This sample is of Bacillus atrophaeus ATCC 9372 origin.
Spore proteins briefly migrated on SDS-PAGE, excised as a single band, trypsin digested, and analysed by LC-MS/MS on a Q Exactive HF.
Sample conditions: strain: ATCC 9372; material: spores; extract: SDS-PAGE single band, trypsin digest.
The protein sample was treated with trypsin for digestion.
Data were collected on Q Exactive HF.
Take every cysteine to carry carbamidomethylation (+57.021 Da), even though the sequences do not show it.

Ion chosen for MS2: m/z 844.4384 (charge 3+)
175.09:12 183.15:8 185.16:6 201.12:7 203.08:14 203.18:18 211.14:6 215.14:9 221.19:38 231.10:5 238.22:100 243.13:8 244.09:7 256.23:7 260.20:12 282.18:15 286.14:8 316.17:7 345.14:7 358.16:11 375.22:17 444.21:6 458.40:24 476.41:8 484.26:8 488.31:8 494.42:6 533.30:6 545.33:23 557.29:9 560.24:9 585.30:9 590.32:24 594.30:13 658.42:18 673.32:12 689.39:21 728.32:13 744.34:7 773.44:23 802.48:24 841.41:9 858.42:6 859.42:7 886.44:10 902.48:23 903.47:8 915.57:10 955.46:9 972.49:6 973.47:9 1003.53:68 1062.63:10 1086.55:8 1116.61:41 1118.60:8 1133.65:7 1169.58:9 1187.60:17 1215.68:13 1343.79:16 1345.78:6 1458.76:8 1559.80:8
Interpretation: AMLEDISVLTGGEVITEDLGLDLK, probability 0.90
Mods: none | Molecular formula: C110H187N25O40S | Calculated monoisotopic mass: 2530.3088 Da | Bonds covered: 18 of 23 | From protein: Chaperonin GroEL (groEL, A0ABM5LTA9) | Position in protein: 285-308 | Taxon: Bacillus atrophaeus | Order not fixed by the main ion series: A1-M2, E4-D5, S7-V8, L23-K24
Assignments:
175.09 12 a2
183.15 8 unknown
185.16 6 unknown
201.12 7 internal IS
203.08 14 b2
203.18 18 unknown
211.14 6 unknown
215.14 9 internal LT
221.19 38 unknown
231.10 5 internal TE
238.22 100 unknown
243.13 8 internal LE
244.09 7 internal GGE
256.23 7 unknown
260.20 12 y2
282.18 15 unknown
286.14 8 internal GEV
316.17 7 b3
345.14 7 internal TGGE
358.16 11 internal LED
375.22 17 y3
444.21 6 unknown
458.40 24 unknown
476.41 8 unknown
484.26 8 unknown
488.31 8 y4
494.42 6 unknown
533.30 6 unknown
545.33 23 y5
557.29 9 unknown
560.24 9 b5
585.30 9 unknown
590.32 24 unknown
594.30 13 unknown
658.42 18 y6
673.32 12 b6
689.39 21 unknown
728.32 13 unknown
744.34 7 unknown
773.44 23 y7
802.48 24 unknown
841.41 9 b8-H2O
858.42 6 unknown
859.42 7 b8
886.44 10 unknown
902.48 23 y8
903.47 8 unknown
915.57 10 unknown
955.46 9 unknown
972.49 6 b9
973.47 9 unknown
1003.53 68 y9
1062.63 10 unknown
1086.55 8 unknown
1116.61 41 y10
1118.60 8 unknown
1133.65 7 unknown
1169.58 9 b12-H2O
1187.60 17 b12
1215.68 13 y11
1343.79 16 unknown
1345.78 6 unknown
1458.76 8 y14
1559.80 8 y15
Probable second peptide in the scan: LPFGGGSGGGVSITPIAFLIVGTTGVR (3+), giving b2 211.14, y5 533.30, y6 590.32, y7 689.39, y8 802.48, b11 886.44, b12 973.47, y10 1062.63, b13 1086.55, y13 1343.79